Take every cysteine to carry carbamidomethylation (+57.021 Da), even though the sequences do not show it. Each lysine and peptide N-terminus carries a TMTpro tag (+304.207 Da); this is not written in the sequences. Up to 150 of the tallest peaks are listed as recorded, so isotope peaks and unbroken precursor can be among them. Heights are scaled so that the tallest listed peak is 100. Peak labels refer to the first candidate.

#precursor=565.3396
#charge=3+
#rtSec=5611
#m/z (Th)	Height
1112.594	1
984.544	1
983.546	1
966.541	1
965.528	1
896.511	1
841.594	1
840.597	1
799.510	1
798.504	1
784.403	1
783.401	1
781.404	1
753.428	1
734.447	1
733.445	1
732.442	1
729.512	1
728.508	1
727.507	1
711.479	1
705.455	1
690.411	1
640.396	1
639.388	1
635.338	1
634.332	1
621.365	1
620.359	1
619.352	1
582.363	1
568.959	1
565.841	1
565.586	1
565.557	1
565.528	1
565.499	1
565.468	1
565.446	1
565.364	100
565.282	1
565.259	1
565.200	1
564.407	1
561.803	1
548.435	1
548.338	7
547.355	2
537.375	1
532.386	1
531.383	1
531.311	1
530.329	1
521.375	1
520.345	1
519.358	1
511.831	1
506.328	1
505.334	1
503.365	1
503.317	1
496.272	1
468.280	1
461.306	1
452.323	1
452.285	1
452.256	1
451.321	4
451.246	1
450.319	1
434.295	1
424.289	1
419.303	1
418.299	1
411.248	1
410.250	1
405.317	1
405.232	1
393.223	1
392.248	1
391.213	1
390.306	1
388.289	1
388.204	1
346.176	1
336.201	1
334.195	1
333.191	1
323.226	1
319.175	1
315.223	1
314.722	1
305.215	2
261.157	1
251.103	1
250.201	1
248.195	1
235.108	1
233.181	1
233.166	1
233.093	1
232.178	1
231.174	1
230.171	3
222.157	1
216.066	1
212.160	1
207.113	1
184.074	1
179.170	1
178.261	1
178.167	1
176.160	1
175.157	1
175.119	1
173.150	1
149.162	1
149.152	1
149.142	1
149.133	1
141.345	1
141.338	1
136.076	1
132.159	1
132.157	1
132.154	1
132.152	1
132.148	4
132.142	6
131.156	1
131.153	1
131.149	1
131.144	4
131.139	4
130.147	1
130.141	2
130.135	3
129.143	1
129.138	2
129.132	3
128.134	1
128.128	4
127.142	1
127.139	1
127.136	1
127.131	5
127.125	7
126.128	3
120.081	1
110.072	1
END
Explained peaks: 451.321 = y1 +K | 711.479 = y3 +FI | 798.504 = y4 +S | 392.248 = b1 +S | 505.334 = b2 +L | 620.359 = b3 +D | 733.445 = b4 +I | 896.511 = b5 +Y | 983.546 = b6 +S | 434.295 = y1-NH3 | 965.528 = b6-H2O | 1112.594 = b7-H2O | 705.455 = a4 | 120.081 = immonium F | 136.076 = immonium Y | 305.215 = tag ion | 126.128 = reporter | 127.125 = reporter | 127.131 = reporter | 127.136 = reporter | 127.139 = reporter | 128.128 = reporter | 128.134 = reporter | 129.132 = reporter | 129.138 = reporter | 129.143 = reporter | 130.135 = reporter | 130.141 = reporter | 130.147 = reporter | 131.139 = reporter | 131.144 = reporter | 131.149 = reporter | 132.142 = reporter | 132.148 = reporter | 132.152 = reporter | 132.154 = reporter | 452.323 = y1 isotope | 621.365 = b3 isotope | 734.447 = b4 isotope | 799.510 = y4 isotope | 984.544 = b6 isotope
Candidate peptides:
  SLDIYSFIK | 98%
PTMs: only the fixed ones
Monoisotopic mass: 1692.9948 Da
Cleavages seen: 7 of 8
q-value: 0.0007
Source protein: Translation initiation factor eIF2B subunit gamma (Eif2b3, B1AUN2)
Species: Mus musculus
Stretches of unproven order: F7-I8

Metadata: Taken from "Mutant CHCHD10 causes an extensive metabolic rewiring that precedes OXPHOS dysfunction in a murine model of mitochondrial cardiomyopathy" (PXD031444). Organism of origin: Mus musculus. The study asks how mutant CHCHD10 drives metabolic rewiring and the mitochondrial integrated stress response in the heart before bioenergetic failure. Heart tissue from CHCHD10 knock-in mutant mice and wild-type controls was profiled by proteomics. Sample conditions: material: heart. Proteins were digested with trypsin. Precursors were fragmented using HCD; instrument: Orbitrap Fusion Lumos.